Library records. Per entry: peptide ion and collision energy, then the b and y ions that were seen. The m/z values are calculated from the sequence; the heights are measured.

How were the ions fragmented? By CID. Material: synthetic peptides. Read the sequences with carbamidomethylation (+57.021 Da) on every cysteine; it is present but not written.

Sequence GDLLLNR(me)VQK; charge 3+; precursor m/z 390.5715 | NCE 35
147.113 Th, 30 y1
173.056 Th, 110 b2
286.140 Th, 130 b3
329.703 Th, 120 y5++
374.240 Th, 30 y3
386.245 Th, 40 y6++
398.737 Th, 20 b7++
399.224 Th, 40 b4
442.787 Th, 610 y7++
499.329 Th, 1000 y8++
512.308 Th, 30 b5
544.357 Th, 10 y4
626.351 Th, 40 b6

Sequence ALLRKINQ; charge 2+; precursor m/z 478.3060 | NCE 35
147.076 Th, 212 y1
185.128 Th, 333 b2
227.660 Th, 61 b4++
261.119 Th, 424 y2
291.708 Th, 61 b5++
298.213 Th, 61 b3
329.703 Th, 30 y5++
348.250 Th, 121 b6++
374.203 Th, 121 y3
386.245 Th, 424 y6++
405.271 Th, 303 b7++
442.787 Th, 212 y7++
454.314 Th, 303 b4
502.298 Th, 121 y4
582.409 Th, 424 b5
658.399 Th, 212 y5
695.493 Th, 1000 b6
771.484 Th, 394 y6
809.536 Th, 879 b7

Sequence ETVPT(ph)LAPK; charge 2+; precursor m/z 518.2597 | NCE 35
214.647 Th, 20 y4++
231.098 Th, 40 b2
244.166 Th, 220 y2
305.154 Th, 30 y5++
315.203 Th, 170 y3
330.166 Th, 70 b3
353.680 Th, 880 y6++
403.215 Th, 80 y7++
427.219 Th, 40 b4
428.287 Th, 30 y4
608.233 Th, 50 b5
609.301 Th, 80 y5
706.354 Th, 1000 y6
721.317 Th, 30 b6
792.354 Th, 20 b7
805.422 Th, 50 y7
889.407 Th, 10 b8

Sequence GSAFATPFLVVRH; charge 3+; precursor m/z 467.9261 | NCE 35
145.061 Th, 30 b2
156.077 Th, 10 y1
216.098 Th, 20 b3
255.661 Th, 20 y4++
312.178 Th, 30 y2
363.166 Th, 70 b4
411.246 Th, 70 y3
434.203 Th, 60 b5
484.787 Th, 220 y8++
510.315 Th, 50 y4
520.306 Th, 480 y9++
593.840 Th, 600 y10++
623.399 Th, 30 y5
623.851 Th, 20 b12++
629.359 Th, 1000 y11++
632.304 Th, 30 b7

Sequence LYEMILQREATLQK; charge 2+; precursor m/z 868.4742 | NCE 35
275.171 Th, 82 y2
277.155 Th, 118 b2
388.255 Th, 177 y3
406.197 Th, 235 b3
487.275 Th, 47 y8++
489.303 Th, 294 y4
524.286 Th, 24 b8++
537.238 Th, 271 b4
543.817 Th, 82 y9++
560.340 Th, 200 y5
588.808 Th, 47 b9++
600.359 Th, 71 y10++
624.326 Th, 59 b10++
650.322 Th, 224 b5
665.879 Th, 729 y11++
674.850 Th, 129 b11++
689.383 Th, 153 y6
730.401 Th, 388 y12++
731.392 Th, 35 b12++
763.406 Th, 106 b6
795.421 Th, 94 b13++
811.932 Th, 141 y13++
845.484 Th, 518 y7
891.464 Th, 59 b7
973.543 Th, 447 y8
1047.566 Th, 282 b8
1086.627 Th, 871 y9
1176.608 Th, 459 b9
1199.711 Th, 294 y10
1247.645 Th, 788 b10
1330.751 Th, 259 y11
1348.693 Th, 541 b11
1459.794 Th, 94 y12
1461.777 Th, 1000 b12
1589.836 Th, 424 b13